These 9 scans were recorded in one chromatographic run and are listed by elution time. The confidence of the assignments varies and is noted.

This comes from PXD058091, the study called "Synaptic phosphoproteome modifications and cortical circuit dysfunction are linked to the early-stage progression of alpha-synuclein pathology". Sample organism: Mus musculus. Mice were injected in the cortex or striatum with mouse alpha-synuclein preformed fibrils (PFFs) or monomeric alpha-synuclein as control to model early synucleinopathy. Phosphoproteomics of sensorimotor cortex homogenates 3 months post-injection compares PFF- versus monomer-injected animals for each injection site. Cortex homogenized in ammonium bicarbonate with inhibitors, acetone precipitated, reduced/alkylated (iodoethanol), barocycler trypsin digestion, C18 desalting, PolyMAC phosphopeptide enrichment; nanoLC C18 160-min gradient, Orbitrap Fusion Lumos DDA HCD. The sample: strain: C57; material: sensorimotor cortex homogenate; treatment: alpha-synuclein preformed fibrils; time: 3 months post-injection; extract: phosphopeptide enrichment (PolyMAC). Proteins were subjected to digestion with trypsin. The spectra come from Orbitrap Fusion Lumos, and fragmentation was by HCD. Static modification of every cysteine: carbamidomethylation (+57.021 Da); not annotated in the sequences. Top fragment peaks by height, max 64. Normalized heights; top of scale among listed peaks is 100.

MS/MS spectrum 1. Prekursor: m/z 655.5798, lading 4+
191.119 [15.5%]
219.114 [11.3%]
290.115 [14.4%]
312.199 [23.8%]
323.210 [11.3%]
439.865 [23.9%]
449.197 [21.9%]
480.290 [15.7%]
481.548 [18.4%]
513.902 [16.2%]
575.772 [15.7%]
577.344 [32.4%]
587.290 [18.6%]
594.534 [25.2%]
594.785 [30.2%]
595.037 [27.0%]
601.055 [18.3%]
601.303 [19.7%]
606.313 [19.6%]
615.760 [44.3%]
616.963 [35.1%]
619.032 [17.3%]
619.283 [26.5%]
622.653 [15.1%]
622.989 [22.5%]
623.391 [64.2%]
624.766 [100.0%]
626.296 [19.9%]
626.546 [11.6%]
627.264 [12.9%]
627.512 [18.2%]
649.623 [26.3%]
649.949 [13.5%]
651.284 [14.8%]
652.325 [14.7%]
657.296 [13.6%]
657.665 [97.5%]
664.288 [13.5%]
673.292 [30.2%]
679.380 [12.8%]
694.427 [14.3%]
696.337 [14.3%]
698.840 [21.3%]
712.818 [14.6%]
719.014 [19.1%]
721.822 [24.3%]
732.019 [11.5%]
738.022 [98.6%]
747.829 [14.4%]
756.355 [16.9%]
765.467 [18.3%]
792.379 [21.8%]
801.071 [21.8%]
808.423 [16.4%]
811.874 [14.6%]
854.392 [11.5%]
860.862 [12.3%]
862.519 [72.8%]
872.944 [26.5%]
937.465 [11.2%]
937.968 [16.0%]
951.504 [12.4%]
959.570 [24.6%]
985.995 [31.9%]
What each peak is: 191.12 = a2 | 219.11 = b2 | 312.20 = y6^2 | 323.21 = int PPK | 480.29 = y10^2 | 577.34 = y12^2 | 601.06 = y24^4 | 601.30 = y24^4 M+1 | 623.39 = y6 | 694.43 = y7 | 765.47 = y8 | 801.07 = y24^3 | 862.52 = y9 | 959.57 = y10
Possible sequences:
1. FAPPAESGS(+79.97)PSKETPPPPAAPPKPGK [50%]
2. FAPPAESGSPSKET(+79.97)PPPPAAPPKPGK [15%]
3. FAPPAES(+79.97)GSPSKETPPPPAAPPKPGK [15%]
4. FAPPAESGSPS(+79.97)KETPPPPAAPPKPGK [10%]
These differ only in where the modification sits.
Taxon: Mus musculus

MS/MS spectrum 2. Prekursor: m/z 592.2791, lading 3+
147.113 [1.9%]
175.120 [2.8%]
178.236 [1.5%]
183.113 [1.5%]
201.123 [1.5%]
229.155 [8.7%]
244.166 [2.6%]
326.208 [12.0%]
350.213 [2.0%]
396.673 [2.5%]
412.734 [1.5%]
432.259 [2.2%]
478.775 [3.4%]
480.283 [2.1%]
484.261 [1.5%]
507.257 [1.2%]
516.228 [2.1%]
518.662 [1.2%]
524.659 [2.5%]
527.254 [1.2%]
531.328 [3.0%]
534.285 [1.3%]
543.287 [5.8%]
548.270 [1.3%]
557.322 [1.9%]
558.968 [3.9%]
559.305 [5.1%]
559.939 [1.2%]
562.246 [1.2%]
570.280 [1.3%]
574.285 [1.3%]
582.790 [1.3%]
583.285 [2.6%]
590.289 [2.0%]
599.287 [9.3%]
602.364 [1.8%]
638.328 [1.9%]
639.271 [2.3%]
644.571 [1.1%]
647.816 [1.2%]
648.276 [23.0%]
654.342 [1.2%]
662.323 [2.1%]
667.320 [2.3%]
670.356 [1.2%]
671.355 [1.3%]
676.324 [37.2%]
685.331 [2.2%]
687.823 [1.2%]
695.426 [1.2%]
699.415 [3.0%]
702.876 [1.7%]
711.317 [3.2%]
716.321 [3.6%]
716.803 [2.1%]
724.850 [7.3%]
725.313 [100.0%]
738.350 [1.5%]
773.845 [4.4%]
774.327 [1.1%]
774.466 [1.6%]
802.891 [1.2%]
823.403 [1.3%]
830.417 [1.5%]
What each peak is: 229.16 = y2 | 326.21 = y3 | 480.28 = y5 | 562.25 = b9^2 | 599.29 = b11-H3PO4^2 | 639.27 = b11-H2O^2 | 647.82 = b12-H3PO4^2 | 648.28 = b11^2 | 676.32 = b13-H3PO4^2 | 716.80 = b13-NH3^2 | 724.85 = b14-H3PO4^2 | 725.31 = b13^2 | 773.85 = b14^2
Possible sequences:
1. RGSQES(+79.97)ELRGDPGPPL [65%]
2. RGS(+79.97)QESELRGDPGPPL [25%]
These differ only in where the modification sits.
Taxon: Mus musculus

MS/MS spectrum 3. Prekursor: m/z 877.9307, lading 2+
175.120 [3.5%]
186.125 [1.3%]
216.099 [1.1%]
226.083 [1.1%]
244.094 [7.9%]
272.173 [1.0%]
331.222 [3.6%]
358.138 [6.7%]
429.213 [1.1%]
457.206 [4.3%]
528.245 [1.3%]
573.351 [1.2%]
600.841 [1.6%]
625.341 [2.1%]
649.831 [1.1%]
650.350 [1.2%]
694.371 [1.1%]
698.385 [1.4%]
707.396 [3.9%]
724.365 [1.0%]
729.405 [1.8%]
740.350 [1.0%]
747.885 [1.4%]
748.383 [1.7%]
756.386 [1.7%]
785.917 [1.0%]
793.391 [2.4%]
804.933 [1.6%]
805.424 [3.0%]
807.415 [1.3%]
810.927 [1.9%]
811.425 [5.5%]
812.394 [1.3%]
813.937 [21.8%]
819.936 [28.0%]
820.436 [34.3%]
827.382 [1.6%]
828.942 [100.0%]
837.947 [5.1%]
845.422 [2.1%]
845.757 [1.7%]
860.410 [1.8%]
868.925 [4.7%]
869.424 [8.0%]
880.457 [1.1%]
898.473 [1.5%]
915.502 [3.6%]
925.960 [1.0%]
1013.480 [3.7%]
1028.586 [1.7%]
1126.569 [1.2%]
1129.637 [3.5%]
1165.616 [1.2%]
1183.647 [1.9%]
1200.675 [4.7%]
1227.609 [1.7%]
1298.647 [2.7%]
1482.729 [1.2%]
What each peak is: 175.12 = y1 | 216.10 = a2 | 226.08 = b2-H2O | 244.09 = b2 | 331.22 = y2 | 358.14 = b3 | 429.21 = a4 | 457.21 = b4 | 528.25 = b5 | 573.35 = y4 | 600.84 = y11-H3PO4^2 | 649.83 = y11^2 | 707.40 = y13-H3PO4^2 | 724.37 = b7-H2O | 729.41 = y6-H3PO4 | 740.35 = y5 | 756.39 = y13^2 | 827.38 = y6 | 828.94 = precursor-H3PO4^2 | 868.93 = precursor-H2O^2 | 869.42 = precursor-NH3^2 | 915.50 = y8-H3PO4 | 1013.48 = y8 | 1028.59 = y9-H3PO4 | 1126.57 = y9 | 1129.64 = y10-H3PO4 | 1200.68 = y11-H3PO4 | 1227.61 = y10 | 1298.65 = y11
Possible sequences:
1. NENVATLSVSS(+79.97)LERR [80%]
2. NENVATLSVS(+79.97)SLERR [15%]
These differ only in where the modification sits.
Taxon: Mus musculus

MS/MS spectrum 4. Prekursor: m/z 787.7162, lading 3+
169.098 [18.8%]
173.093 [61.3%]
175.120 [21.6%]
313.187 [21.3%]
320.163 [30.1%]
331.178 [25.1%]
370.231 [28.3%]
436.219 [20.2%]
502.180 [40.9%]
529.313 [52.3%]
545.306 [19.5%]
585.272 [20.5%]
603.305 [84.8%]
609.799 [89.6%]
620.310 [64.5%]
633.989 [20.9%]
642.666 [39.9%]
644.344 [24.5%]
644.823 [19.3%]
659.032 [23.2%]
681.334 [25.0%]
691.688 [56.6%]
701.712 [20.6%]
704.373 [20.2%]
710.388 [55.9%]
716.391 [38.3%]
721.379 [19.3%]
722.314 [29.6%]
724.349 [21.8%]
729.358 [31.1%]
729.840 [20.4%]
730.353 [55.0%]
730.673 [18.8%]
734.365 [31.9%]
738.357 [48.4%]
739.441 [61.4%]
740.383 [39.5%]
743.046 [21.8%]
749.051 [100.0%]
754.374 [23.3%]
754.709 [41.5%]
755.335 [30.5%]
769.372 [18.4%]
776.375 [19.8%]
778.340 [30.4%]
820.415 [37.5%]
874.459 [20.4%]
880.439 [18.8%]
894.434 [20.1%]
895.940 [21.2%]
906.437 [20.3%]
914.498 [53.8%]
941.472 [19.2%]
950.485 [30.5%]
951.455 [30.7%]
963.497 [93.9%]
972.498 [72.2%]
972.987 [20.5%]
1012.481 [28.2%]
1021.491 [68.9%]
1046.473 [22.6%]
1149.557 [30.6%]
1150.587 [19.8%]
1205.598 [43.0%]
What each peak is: 173.09 = b2 | 313.19 = y5-NH3^2 | 320.16 = b3 | 370.23 = y6^2 | 529.31 = y4 | 603.31 = y10^2 | 644.82 = y11-H3PO4^2 | 730.35 = y18^3 | 739.44 = y6 | 874.46 = b8 | 906.44 = y7 | 972.50 = y17-H3PO4^2 | 1012.48 = y17-H2O^2 | 1021.49 = y17^2 | 1205.60 = y10
Possible sequences:
1. TAFPSKLETT(+79.97)PTTS(+79.97)PLPERK [75%]
2. TAFPSKLETT(+79.97)PTT(+79.97)SPLPERK [5%]
3. other [20%]
These differ only in where the modification sits.
Taxon: Mus musculus

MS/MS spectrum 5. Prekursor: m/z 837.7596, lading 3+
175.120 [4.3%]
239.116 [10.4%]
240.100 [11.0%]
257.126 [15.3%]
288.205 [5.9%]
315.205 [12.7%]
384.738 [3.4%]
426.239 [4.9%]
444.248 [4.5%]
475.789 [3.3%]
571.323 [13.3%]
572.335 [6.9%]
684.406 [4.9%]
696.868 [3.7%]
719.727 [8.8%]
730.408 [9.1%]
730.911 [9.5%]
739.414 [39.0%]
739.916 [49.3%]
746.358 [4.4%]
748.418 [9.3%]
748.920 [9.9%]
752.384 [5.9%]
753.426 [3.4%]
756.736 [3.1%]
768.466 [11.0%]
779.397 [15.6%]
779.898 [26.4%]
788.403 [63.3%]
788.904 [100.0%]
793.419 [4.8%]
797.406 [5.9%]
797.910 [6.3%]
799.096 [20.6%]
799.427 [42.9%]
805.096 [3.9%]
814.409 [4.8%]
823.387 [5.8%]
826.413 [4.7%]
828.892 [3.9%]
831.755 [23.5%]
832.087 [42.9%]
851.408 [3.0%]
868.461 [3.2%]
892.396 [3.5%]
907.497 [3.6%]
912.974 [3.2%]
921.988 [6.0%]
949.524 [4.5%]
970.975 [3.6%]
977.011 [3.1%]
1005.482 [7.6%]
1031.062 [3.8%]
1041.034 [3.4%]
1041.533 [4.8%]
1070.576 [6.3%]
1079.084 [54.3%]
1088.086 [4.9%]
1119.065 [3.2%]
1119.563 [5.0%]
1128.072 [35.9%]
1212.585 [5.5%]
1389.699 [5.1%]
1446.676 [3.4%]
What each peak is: 239.12 = b2-H2O | 240.10 = b2-NH3 | 257.13 = b2 | 315.21 = y3 | 384.74 = y7^2 | 426.24 = y4-H2O | 444.25 = y4 | 475.79 = y9-H3PO4^2 | 572.34 = y5 | 752.38 = y19^3 | 768.47 = y7 | 779.90 = b13-H2O^2 | 788.90 = b13^2 | 805.10 = precursor-H3PO4^3 | 831.76 = precursor-H2O^3 | 832.09 = precursor-NH3^3 | 868.46 = y15^2 | 1079.08 = y19-H3PO4^2 | 1119.07 = y19-H2O^2 | 1119.56 = y19-H2O^2 M+1 | 1128.07 = y19^2 | 1212.59 = b10-NH3 | 1446.68 = b12-NH3
Possible sequences:
1. QQPYQMRPSLYALS(+79.97)PVKEPAK [90%]
PTMs: phosphorylation on S14
Taxon: Mus musculus
Order not shown by the fragments: P3-M6, R7-L13, P15-V16, P19-K21

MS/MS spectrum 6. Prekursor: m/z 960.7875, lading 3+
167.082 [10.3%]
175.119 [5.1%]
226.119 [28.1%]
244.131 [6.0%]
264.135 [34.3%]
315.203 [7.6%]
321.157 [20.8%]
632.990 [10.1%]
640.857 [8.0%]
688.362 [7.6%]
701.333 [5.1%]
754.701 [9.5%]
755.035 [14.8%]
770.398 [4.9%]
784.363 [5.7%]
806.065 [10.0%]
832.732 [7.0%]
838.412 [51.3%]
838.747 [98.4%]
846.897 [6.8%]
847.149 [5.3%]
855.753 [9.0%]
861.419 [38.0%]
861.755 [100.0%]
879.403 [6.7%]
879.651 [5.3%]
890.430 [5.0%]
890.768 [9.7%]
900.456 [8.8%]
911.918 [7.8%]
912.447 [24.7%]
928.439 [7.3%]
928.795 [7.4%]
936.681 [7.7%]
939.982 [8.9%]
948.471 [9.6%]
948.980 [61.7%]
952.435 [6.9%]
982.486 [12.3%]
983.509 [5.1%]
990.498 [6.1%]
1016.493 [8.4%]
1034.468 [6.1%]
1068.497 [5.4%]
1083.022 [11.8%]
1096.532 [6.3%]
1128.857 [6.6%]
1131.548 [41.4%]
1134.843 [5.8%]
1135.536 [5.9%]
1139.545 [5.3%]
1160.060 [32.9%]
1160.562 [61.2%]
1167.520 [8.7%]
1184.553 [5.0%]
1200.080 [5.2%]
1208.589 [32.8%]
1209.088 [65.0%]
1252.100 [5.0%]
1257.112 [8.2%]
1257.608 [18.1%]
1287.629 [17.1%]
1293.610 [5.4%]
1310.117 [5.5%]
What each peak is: 640.86 = y11^2 | 838.41 = y23^3 | 838.75 = y23^3 M+1 | 948.47 = y16^2 | 1083.02 = y19^2 | 1131.55 = y20^2 | 1160.06 = y21^2 | 1160.56 = y21^2 M+1 | 1200.08 = y22-NH3^2 | 1208.59 = y22^2 | 1209.09 = y22^2 M+1 | 1257.11 = y23^2 | 1257.61 = y23^2 M+1
Possible sequences:
1. ISS(+79.97)PPGPPGDLEDEEGLKHLQQEAEK [60%]
2. IS(+79.97)SPPGPPGDLEDEEGLKHLQQEAEK [30%]
These differ only in where the modification sits.
Taxon: Mus musculus

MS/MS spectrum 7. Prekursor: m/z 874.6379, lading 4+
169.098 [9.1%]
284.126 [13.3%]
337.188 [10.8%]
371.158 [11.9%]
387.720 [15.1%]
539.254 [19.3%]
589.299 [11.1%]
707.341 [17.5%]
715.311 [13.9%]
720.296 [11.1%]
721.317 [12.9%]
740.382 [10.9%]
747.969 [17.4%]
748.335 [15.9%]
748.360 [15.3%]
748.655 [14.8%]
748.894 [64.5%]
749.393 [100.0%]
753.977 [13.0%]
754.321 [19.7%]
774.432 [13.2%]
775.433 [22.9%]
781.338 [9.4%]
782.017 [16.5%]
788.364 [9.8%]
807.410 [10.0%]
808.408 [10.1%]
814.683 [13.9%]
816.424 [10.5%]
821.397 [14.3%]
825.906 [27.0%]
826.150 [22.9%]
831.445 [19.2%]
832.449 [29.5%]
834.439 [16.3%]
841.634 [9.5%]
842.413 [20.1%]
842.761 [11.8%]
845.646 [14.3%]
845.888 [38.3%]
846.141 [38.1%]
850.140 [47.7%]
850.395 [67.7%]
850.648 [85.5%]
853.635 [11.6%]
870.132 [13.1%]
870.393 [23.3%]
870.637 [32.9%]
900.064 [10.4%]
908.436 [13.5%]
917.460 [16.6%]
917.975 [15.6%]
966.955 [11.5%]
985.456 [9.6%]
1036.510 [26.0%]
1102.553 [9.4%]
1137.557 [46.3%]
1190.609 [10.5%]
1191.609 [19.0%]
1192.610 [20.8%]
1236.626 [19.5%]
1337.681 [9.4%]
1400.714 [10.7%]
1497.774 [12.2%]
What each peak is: 589.30 = y6 | 720.30 = b18^3 | 753.98 = b19^3 | 754.32 = b13-H3PO4^2 | 816.42 = y8 | 850.14 = precursor-H3PO4^4 | 850.40 = precursor-H3PO4^4 M+1 | 850.65 = precursor-H3PO4^4 M+2 | 870.13 = precursor-H2O^4 | 870.39 = precursor-NH3^4 | 870.64 = precursor-NH3^4 M+1 | 1036.51 = y10 | 1137.56 = y11 | 1236.63 = y12 | 1337.68 = y13
Possible sequences:
1. YS(+79.97)GHDDLIRSDVS(+79.97)DISTHTVTYGNIEGNAAK [20%]
2. YS(+79.97)GHDDLIRS(+79.97)DVSDISTHTVTYGNIEGNAAK [15%]
3. YSGHDDLIRS(+79.97)DVS(+79.97)DISTHTVTYGNIEGNAAK [10%]
4. other [55%]
These differ only in where the modification sits.

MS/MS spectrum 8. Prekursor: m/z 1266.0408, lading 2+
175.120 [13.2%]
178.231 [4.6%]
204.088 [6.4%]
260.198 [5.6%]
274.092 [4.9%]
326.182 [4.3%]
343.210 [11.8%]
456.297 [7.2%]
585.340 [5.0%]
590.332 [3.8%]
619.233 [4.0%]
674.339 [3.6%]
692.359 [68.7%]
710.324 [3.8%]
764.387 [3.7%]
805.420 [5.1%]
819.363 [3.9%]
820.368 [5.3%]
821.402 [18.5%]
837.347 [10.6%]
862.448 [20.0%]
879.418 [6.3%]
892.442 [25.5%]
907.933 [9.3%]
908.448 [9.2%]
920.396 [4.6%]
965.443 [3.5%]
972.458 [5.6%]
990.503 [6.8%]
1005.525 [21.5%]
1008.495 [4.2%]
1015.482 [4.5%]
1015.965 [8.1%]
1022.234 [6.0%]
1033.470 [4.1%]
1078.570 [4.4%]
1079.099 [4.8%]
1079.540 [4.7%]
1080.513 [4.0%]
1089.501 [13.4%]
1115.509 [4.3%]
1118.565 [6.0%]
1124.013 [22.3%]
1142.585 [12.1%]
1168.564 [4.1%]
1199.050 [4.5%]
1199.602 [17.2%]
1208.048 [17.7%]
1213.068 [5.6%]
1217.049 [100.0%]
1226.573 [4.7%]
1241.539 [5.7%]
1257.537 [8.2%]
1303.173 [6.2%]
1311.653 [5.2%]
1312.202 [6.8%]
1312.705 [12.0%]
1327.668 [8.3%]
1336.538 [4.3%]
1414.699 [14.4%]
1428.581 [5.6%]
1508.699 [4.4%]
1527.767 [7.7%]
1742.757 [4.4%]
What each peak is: 175.12 = y1 | 619.23 = b6-H3PO4 | 692.36 = y5 | 764.39 = y13^2 | 821.40 = y6 | 879.42 = y15^2 | 892.44 = y7 | 907.93 = y16^2 | 972.46 = y17^2 | 1005.53 = y8 | 1015.97 = y18^2 | 1080.51 = y19-H2O^2 | 1089.50 = y19^2 | 1124.01 = y20-H3PO4^2 | 1142.59 = y9 | 1199.60 = y10 | 1217.05 = precursor-H3PO4^2 | 1257.54 = precursor-NH3^2 | 1327.67 = y11 | 1414.70 = y12 | 1428.58 = b14-H3PO4 | 1527.77 = y13
Possible sequences:
1. ADS(+79.97)FSEGDDLSQGHLAEPCFLR [95%]
2. ADSFS(+79.97)EGDDLSQGHLAEPCFLR [5%]
These differ only in where the modification sits.
PTMs: phosphorylation on S3
Taxon: Mus musculus
Order not shown by the fragments: A1-S3, P18-L21

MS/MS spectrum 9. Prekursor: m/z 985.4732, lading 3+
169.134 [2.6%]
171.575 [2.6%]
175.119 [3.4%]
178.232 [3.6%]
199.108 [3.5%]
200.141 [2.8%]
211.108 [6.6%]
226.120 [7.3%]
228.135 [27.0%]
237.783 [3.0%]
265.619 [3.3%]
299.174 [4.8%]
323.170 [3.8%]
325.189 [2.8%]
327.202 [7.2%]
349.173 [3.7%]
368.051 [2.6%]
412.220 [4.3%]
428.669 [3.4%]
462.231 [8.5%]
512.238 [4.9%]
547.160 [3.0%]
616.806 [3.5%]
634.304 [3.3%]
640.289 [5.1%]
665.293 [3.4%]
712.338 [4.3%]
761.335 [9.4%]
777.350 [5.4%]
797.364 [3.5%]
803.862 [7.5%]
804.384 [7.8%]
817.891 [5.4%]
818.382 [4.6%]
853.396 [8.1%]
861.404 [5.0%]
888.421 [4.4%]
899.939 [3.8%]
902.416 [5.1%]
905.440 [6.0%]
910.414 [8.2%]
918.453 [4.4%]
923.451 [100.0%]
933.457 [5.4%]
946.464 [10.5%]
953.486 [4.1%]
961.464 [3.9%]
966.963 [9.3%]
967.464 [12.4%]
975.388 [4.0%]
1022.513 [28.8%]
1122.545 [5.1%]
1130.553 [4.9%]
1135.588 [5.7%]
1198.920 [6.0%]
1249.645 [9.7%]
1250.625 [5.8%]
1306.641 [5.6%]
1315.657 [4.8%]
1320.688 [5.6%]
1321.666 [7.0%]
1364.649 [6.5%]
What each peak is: 199.11 = int PT | 200.14 = a2 | 211.11 = b2-NH3 | 228.14 = b2 | 299.17 = int IAN | 327.20 = b3 | 349.17 = y3 | 412.22 = int PSVQ | 462.23 = y8^2 | 512.24 = y4 | 616.81 = y11-NH3^2 | 640.29 = y5 | 712.34 = b14-H3PO4^2 | 761.34 = b14^2 | 817.89 = b15^2 | 853.40 = b16^2 | 905.44 = y8-H2O | 910.41 = b17^2 | 923.45 = y8 | 966.96 = b18^2 | 967.46 = b18^2 M+1 | 1022.51 = y9 | 1135.59 = y10 | 1249.65 = y11 | 1320.69 = y12
Possible sequences:
1. VQVDGSIGRS(+79.97)PTDEIANLVPSVQYSDK [60%]
2. VQVDGS(+79.97)IGRSPTDEIANLVPSVQYSDK [20%]
3. VQVDGSIGRSPT(+79.97)DEIANLVPSVQYSDK [5%]
These differ only in where the modification sits.
Taxon: Mus musculus